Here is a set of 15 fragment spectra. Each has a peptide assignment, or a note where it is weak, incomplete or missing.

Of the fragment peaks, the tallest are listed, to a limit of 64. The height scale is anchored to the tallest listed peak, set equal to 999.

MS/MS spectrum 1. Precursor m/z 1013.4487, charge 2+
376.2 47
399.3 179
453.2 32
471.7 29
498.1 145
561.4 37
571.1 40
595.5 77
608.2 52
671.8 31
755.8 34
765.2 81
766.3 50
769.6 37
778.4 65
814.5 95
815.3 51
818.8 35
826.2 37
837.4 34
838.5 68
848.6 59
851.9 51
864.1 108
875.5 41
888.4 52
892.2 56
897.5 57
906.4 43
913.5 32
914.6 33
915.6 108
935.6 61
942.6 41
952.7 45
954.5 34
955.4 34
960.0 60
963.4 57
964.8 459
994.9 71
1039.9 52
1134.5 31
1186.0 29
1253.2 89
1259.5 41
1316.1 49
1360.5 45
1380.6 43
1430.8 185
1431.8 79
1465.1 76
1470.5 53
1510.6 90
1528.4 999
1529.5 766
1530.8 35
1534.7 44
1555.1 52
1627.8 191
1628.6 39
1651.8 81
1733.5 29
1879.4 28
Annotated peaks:
y5: 561.4
y8: 848.6
y11: 1259.5
y14: 1528.4
y14++: 765.2
y15: 1627.8
y15++: 814.5
y16++: 864.1
y17++: 913.5
b4: 399.3
b5: 498.1
b6: 595.5
b16: 1651.8
y14-H3PO4: 1430.8
y14-H2O: 1510.6
b15-H2O: 1534.7
prec-H3PO4++: 964.8
y14 13C: 1529.5
y15 13C: 1628.6
First choice: AEVVVPATES[Phospho]DGDDSVVEK
Reliability: good, 95%
Not ruled out: AEVVVPAT[Phospho]ESDGDDSVVEK [speculative, 5%]
The fragments leave the site open.
Mods: phosphorylation on S10 | Share of listed intensity explained: 63%

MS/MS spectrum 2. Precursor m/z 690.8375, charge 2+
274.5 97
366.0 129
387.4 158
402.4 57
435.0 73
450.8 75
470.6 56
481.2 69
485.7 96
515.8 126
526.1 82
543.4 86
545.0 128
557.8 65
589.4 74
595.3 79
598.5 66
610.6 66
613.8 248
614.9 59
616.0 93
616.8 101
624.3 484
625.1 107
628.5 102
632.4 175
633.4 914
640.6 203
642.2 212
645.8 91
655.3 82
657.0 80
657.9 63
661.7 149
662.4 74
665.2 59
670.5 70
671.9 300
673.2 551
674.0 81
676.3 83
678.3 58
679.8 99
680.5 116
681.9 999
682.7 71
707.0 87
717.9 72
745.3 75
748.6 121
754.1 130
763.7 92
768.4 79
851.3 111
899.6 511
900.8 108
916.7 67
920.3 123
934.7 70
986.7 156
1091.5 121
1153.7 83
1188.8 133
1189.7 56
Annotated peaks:
y2: 274.5
y3: 387.4
y7: 899.6
y8: 986.7
y9: 1153.7
y5-H2O: 598.5
b5-H3PO4: 481.2
b7-H3PO4: 768.4
prec-H3PO4++: 642.2
prec-H2O++: 681.9
y7 13C: 900.8
First choice: QVS[Phospho]SPWTQIVR
Reliability: fair, 80%
Not ruled out: QVSS[Phospho]PWTQIVR [speculative, 20%]
The fragments leave the site open.

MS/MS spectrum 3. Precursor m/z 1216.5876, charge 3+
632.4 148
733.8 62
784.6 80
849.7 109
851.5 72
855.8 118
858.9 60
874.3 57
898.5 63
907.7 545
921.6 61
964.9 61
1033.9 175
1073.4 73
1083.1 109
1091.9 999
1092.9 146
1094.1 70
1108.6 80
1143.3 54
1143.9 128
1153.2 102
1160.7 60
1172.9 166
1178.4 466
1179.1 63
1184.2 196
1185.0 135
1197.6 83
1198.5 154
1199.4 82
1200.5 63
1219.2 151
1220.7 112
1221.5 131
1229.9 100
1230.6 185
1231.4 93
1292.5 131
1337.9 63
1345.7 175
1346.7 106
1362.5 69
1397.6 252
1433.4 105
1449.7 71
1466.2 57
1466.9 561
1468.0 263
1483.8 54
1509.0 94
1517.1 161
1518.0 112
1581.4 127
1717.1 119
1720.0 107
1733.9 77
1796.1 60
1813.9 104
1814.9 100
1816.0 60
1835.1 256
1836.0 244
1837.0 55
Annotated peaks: none
First choice: unassigned

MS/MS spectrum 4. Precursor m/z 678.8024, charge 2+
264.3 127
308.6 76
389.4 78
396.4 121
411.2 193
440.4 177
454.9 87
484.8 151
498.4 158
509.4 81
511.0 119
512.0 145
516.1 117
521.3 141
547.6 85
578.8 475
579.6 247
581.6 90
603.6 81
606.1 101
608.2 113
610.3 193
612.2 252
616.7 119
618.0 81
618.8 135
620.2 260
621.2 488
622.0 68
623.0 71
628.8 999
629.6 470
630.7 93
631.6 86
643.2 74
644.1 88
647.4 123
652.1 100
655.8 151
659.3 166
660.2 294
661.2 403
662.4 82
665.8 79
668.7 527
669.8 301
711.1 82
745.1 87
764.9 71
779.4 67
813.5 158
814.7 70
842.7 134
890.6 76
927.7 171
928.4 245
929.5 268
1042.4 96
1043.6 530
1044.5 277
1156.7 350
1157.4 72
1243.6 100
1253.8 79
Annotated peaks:
y3: 411.2
y4: 498.4
y7: 813.5
y8: 928.4
y9: 1043.6
y10: 1156.7
y10++: 578.8
y11: 1243.6
b6: 659.3
y7 13C: 814.7
y9 13C: 1044.5
First choice: LSLDDDTVSS[Phospho]PK
Reliability: good, 85%
Not ruled out: LSLDDDTVS[Phospho]SPK [speculative, 10%]
The fragments leave the site open.
Mods: phosphorylation on S10 | Share of listed intensity explained: 23%

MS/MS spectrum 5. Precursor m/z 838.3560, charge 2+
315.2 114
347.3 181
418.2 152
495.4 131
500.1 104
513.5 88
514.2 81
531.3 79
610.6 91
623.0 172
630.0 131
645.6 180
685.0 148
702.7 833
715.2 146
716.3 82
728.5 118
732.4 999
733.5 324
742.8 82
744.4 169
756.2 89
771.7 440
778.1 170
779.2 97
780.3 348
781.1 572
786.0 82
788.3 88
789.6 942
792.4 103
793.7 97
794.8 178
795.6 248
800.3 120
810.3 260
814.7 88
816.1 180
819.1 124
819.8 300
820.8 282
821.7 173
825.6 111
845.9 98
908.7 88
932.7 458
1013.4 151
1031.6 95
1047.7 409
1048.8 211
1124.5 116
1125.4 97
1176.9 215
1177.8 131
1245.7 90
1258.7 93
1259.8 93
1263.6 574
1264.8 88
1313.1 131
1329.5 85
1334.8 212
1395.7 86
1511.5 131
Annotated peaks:
y3: 347.3
y4: 418.2
y6: 645.6
y7: 732.4
y9: 932.7
y10: 1047.7
y11: 1176.9
y12: 1263.6
y13: 1334.8
b7: 744.4
b10: 1031.6
b12: 1258.7
y14-H2O++: 702.7
b6-H3PO4: 531.3
prec-H3PO4++: 789.6
y7 13C: 733.5
y10 13C: 1048.8
y11 13C: 1177.8
y12 13C: 1264.8
First choice: SS[Phospho]SASEDSISNLAEAK
Reliability: tentative, 55%
Not ruled out: SSS[Phospho]ASEDSISNLAEAK [speculative, 25%]; S[Phospho]SSASEDSISNLAEAK [speculative, 15%]
The fragments leave the site open.

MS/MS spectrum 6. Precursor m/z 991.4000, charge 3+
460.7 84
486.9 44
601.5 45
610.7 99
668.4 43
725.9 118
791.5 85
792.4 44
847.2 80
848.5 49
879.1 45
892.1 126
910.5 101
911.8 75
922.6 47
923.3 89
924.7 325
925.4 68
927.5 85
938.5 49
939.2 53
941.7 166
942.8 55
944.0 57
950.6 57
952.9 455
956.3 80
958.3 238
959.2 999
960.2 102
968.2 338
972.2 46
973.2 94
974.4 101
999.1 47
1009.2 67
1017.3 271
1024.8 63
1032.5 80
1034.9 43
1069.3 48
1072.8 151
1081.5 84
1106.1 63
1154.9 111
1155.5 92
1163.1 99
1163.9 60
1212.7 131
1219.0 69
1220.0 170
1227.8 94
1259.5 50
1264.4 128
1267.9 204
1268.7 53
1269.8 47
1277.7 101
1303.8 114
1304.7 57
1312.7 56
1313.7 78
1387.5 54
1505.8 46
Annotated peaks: none
First choice: none found

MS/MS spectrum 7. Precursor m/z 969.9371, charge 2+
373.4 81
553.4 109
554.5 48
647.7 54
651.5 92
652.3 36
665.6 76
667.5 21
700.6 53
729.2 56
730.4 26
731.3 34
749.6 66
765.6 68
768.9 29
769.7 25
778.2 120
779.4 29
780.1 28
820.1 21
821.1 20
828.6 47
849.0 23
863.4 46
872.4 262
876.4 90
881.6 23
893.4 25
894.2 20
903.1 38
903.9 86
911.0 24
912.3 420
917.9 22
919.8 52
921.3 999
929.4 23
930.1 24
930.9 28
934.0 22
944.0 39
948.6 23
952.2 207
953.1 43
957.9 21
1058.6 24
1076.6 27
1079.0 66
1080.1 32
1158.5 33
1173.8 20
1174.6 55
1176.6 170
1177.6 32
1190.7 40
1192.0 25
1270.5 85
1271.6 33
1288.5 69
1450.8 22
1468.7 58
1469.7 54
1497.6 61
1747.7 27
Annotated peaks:
y3: 373.4
y5: 651.5
y6: 765.6
y7: 893.4
y10: 1176.6
y13: 1497.6
y13++: 749.6
y14++: 778.2
y15++: 828.6
b12: 1174.6
b13: 1288.5
y5-H3PO4: 553.4
y6-H3PO4: 667.5
y7-NH3: 876.4
y10-H2O: 1158.5
b8-H3PO4: 665.6
b10-H2O: 929.4
b11-H3PO4: 948.6
b12-H3PO4: 1076.6
b13-H3PO4: 1190.7
b13-H2O: 1270.5
b15-H3PO4: 1468.7
b17-NH3: 1747.7
prec-H3PO4++: 921.3
y5-H3PO4 13C: 554.5
y5 13C: 652.3
y10 13C: 1177.6
b15-H3PO4 13C: 1469.7
First choice: LGLTGPGS[Phospho]PSVQNPT[Phospho]PTR
Reliability: good, 95%
Not ruled out: nothing close
Mods: phosphorylation on S8 and phosphorylation on T15 | Share of listed intensity explained: 57%

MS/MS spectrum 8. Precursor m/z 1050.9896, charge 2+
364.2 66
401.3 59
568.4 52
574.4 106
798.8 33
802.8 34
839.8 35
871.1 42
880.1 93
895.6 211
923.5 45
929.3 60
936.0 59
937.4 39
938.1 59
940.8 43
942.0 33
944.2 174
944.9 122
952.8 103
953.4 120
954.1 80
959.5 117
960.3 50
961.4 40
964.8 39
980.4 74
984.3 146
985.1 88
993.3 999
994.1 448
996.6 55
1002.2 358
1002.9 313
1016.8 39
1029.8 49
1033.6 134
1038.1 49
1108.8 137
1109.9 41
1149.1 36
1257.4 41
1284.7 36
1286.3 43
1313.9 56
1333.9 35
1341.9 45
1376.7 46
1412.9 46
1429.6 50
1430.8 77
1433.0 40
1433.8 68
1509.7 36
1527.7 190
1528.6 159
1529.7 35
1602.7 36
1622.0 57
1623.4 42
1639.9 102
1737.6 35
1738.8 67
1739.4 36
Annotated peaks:
y3: 401.3
y4: 568.4
y7: 895.6
y12: 1430.8
y13: 1527.7
y16++: 938.1
b3: 364.2
b5: 574.4
b8: 839.8
b9: 952.8
b13: 1433.0
y13-H3PO4: 1429.6
y13-H2O: 1509.7
y15-H3PO4: 1639.9
b11-H3PO4: 1108.8
prec-H3PO4++: 1002.2
b11-H3PO4 13C: 1109.9
y13 13C: 1528.6
First choice: LIHPLPPALSS[Phospho]PETS[Phospho]PER
Reliability: good, 85%
Not ruled out: LIHPLPPALS[Phospho]SPETS[Phospho]PER [speculative, 10%]
The fragments leave the site open.
Mods: phosphorylation on S11 and phosphorylation on S15 | Share of listed intensity explained: 30%

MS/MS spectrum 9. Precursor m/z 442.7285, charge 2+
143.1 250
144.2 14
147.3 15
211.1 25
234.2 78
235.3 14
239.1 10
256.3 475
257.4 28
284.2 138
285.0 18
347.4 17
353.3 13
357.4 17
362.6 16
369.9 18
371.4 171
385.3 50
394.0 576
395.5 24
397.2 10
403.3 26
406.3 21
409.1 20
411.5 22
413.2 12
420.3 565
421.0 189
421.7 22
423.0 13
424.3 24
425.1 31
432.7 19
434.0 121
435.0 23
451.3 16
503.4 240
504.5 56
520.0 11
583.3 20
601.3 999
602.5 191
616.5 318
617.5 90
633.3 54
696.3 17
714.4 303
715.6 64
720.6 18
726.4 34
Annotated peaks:
y2: 234.2
y5: 601.3
b3: 284.2
y5-H3PO4: 503.4
b4-H3PO4: 353.3
b6-H2O: 633.3
a3: 256.3
prec-H3PO4++: 394.0
y5-H3PO4 13C: 504.5
First choice: ALVS[Phospho]TVSK
Reliability: good, 85%
Not ruled out: ALVST[Phospho]VSK [speculative, 10%]
The fragments leave the site open.
Mods: phosphorylation on S4 | Share of listed intensity explained: 48%

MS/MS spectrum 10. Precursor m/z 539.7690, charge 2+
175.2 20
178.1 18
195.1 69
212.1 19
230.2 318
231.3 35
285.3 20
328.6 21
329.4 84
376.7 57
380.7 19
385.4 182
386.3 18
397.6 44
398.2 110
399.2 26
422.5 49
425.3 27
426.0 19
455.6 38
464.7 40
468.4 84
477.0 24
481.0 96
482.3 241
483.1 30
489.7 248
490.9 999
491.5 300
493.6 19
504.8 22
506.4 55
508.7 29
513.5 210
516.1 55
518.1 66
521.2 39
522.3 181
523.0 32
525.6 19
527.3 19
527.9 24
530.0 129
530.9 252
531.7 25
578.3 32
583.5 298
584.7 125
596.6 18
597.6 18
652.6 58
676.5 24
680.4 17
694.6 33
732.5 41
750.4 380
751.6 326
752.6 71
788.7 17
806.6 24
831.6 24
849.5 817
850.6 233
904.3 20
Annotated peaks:
y3: 385.4
y5: 583.5
y6: 750.4
y7: 849.5
y7++: 425.3
y8++: 489.7
b2: 230.2
b3: 329.4
b6: 694.6
y6-H3PO4: 652.6
y6-H2O: 732.5
y7-H2O: 831.6
b4-H3PO4: 398.2
b6-H2O: 676.5
b8-H3PO4: 806.6
y4-H2O or a4: 468.4
prec-H3PO4++: 490.9
prec-H2O++: 530.9
y3 13C: 386.3
b4-H3PO4 13C: 399.2
y5 13C: 584.7
y7 13C: 850.6
First choice: TQVS[Phospho]PTPIR
Reliability: good, 90%
Not ruled out: TQVSPT[Phospho]PIR [speculative, 5%]
The fragments leave the site open.
Mods: phosphorylation on S4 | Share of listed intensity explained: 63%

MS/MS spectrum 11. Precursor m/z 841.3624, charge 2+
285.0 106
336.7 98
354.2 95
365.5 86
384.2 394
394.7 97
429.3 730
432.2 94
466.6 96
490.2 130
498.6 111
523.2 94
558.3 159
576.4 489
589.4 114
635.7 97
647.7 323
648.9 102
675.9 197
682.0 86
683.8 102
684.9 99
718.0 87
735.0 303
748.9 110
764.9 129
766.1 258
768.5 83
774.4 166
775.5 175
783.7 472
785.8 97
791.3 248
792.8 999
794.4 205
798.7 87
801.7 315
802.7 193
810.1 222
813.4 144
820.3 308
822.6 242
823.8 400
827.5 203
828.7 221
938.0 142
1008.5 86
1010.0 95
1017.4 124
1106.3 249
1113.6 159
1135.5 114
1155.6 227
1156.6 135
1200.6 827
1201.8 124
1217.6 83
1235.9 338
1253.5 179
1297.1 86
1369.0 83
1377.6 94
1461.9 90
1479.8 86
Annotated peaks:
y4: 429.3
y5: 576.4
y6: 647.7
y10: 1113.6
y11: 1200.6
b10: 1106.3
b11: 1253.5
y5-H2O: 558.3
b3-H3PO4: 285.0
b4-H3PO4: 384.2
b8-H3PO4: 774.4
b9-H2O: 1017.4
b10-H3PO4: 1008.5
b11-H3PO4: 1155.6
prec-H3PO4++: 792.8
y6 13C: 648.9
b11-H3PO4 13C: 1156.6
First choice: SQS[Phospho]VSDTSYAFPQGK
Reliability: fair, 80%
Not ruled out: S[Phospho]QSVSDTSYAFPQGK [speculative, 15%]
The fragments leave the site open.

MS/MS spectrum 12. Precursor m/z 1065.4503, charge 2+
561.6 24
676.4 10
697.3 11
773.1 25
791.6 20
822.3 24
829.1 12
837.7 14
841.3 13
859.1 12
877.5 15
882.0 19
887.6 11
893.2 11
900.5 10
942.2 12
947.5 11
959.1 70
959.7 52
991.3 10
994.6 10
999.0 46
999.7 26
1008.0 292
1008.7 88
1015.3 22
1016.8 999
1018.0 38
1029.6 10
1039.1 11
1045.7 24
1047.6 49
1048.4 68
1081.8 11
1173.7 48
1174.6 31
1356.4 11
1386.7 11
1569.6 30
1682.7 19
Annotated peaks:
y5: 561.6
y7: 791.6
y10: 1173.7
y18++: 1008.0
b14: 1569.6
b15: 1682.7
y13-H3PO4: 1386.7
y15-H3PO4++: 773.1
y18-H3PO4++: 959.1
y18-H2O++: 999.0
prec-H3PO4++: 1016.8
y10 13C: 1174.6
First choice: DNEESASGS[Phospho]PERDDITLSK
Reliability: fair, 75%
Not ruled out: DNEESAS[Phospho]GSPERDDITLSK [speculative, 10%]; DNEES[Phospho]ASGSPERDDITLSK [speculative, 10%]
The fragments leave the site open.

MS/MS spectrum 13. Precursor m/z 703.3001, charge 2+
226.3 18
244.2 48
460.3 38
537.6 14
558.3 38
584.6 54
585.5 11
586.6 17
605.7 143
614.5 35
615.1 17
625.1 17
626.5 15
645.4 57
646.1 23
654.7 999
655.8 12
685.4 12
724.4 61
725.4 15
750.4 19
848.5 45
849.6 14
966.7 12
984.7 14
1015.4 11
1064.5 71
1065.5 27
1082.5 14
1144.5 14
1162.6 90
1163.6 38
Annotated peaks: none
First choice: no peptide assigned

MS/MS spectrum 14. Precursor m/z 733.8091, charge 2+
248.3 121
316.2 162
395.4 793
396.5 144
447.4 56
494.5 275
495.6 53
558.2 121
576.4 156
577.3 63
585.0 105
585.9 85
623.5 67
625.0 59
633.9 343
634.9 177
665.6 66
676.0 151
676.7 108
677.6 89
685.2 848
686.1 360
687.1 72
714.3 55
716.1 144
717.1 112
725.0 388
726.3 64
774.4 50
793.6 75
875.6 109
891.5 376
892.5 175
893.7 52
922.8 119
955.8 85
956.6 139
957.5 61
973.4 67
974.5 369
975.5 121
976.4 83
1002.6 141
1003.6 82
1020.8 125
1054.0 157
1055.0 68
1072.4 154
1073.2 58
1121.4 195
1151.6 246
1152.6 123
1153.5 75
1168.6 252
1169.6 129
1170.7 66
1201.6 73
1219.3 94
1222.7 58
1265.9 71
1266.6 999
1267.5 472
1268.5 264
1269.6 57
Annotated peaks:
y2: 248.3
y3: 395.4
y4: 494.5
y5: 623.5
y7: 891.5
y9: 1151.6
y10: 1266.6
y10++: 633.9
b3: 316.2
b4: 447.4
b5: 576.4
b8: 973.4
b9: 1072.4
y7-H3PO4: 793.6
y8-H2O: 1002.6
y10-H3PO4: 1168.6
y10-H3PO4++: 585.0
y10-H2O++: 625.0
b5-H2O: 558.2
b6-NH3: 726.3
b8-H3PO4: 875.6
b9-H3PO4: 974.5
b10-H3PO4: 1121.4
b10-H2O: 1201.6
b11-H3PO4: 1222.7
prec-H3PO4++: 685.2
prec-H2O++: 725.0
y3 13C: 396.5
y4 13C: 495.6
b5 13C: 577.3
y7 13C: 892.5
b9-H3PO4 13C: 975.5
y8-H2O 13C: 1003.6
b9 13C: 1073.2
y9 13C: 1152.6
y10-H3PO4 13C: 1169.6
y10 13C: 1267.5
First choice: TVDMES[Phospho]TEVFTK
Reliability: good, 90%
Not ruled out: TVDMEST[Phospho]EVFTK [speculative, 10%]
The fragments leave the site open.
Mods: phosphorylation on S6 | Share of listed intensity explained: 73%

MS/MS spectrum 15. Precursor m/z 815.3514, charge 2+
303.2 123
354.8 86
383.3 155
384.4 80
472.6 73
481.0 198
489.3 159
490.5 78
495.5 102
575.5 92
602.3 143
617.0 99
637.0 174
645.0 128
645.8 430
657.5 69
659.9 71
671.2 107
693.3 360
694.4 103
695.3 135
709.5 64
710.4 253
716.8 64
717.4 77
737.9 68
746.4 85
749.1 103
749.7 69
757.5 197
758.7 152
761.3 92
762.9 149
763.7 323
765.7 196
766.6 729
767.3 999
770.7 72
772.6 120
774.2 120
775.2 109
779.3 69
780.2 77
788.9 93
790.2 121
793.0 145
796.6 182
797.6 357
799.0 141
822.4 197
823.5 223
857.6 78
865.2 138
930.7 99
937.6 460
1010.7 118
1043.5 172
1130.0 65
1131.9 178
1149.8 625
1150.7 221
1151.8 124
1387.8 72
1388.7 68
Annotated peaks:
y2: 303.2
y3: 489.3
y4: 602.3
y5: 765.7
y6: 822.4
y7: 937.6
y9: 1149.8
y9++: 575.5
y11: 1387.8
b4: 481.0
b6: 693.3
b8: 865.2
y10-H3PO4++: 617.0
y11-H3PO4++: 645.8
b4-H3PO4: 383.3
b7-H3PO4: 710.4
b7-H2O: 790.2
b8-H3PO4: 767.3
b10-H3PO4: 1043.5
a7: 780.2
prec-H3PO4++: 766.6
b6 13C: 694.4
y9 13C: 1150.7
y11 13C: 1388.7
First choice: LEGT[Phospho]PDN[Deamidated]GYLWQR
Reliability: firm, 99%
Not ruled out: nothing close
Mods: phosphorylation on T4 and deamidation on N7 | Share of listed intensity explained: 56%

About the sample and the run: The sample was prepared from Arabidopsis thaliana. The study identifies Arabidopsis proteins whose phosphorylation changes quickly after hyperosmotic stress (5 min of 0.3 M mannitol). Discovery runs used reciprocal 15N metabolic labeling, each run mixing a treated and a control sample. SCX fractions of the soluble fraction were TiO2-enriched and analysed on an LTQ Orbitrap; targeted SRM validation was done separately. Recorded on LTQ Orbitrap. MS2 resolution: low (0.5 m/z tolerance).